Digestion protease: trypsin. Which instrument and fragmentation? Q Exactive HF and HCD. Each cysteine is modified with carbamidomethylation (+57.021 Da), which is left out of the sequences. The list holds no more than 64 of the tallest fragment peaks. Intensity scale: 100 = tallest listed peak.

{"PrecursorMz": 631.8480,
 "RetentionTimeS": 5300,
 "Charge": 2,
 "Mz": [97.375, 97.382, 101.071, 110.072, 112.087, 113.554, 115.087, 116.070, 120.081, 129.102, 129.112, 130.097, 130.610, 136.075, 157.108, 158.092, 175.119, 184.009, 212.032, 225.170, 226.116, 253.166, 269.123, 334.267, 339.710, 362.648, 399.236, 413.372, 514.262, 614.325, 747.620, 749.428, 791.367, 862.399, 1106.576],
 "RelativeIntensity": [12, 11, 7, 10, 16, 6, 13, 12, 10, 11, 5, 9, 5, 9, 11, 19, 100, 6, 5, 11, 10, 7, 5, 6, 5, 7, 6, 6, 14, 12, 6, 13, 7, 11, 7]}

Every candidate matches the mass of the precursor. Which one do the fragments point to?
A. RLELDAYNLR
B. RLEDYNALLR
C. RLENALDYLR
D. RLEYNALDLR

B, peptide RLEDYNALLR.

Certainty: confident, 99%
Peaks accounted for: 175.119 is y1; 749.428 is y6; 1106.576 is y9; 399.236 is b3; 514.262 is b4; 791.367 is b6; 862.399 is b7; 157.108 is y1-H2O; 158.092 is y1-NH3; 253.166 is b2-NH3; 129.112 is a1; 112.087 is immonium R-NH3; 136.075 is immonium Y